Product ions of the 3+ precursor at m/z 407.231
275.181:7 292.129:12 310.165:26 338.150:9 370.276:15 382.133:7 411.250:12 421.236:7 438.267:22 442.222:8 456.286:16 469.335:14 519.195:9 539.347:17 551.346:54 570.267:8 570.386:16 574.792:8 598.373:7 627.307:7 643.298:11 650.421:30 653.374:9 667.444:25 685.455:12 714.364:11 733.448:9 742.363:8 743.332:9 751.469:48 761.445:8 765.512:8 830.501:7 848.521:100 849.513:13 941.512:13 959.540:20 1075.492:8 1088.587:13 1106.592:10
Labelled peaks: 310.17 (y2); 370.28 (internal IKK); 411.25 (internal PTVI); 421.24 (y3-NH3); 438.27 (y3); 539.35 (internal PTVIK); 551.35 (y4); 570.27 (b5); 650.42 (y5); 667.44 (internal PTVIKK); 733.45 (y6-H2O); 751.47 (y6); 830.50 (y7-H2O); 848.52 (y7); 849.51 (y7 iso1); 959.54 (y8-H2O); 1088.59 (y9-H2O); 1106.59 (y9)
Possible sequences:
#1 LEEPTVIKKY: firm, 99%
PTMs: none | Calculated mass: 1218.6860 Da | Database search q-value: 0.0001 | Taxon: Homo sapiens | Precursor neutral mass: 1218.671 Da

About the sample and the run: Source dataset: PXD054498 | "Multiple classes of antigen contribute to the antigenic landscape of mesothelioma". Sample species: Homo sapiens. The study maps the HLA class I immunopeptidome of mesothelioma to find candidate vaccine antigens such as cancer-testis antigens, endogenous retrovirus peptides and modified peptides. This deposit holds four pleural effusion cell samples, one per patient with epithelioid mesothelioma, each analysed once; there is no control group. Recorded for this sample: material: pleural effusion cells; clinical group: epithelioid malignant pleural mesothelioma; extract: HLA class I peptides (W6/32 immunoprecipitation). No protease digestion was performed before the peptides were measured. Instrument: Bruker Daltonics timsTOF series.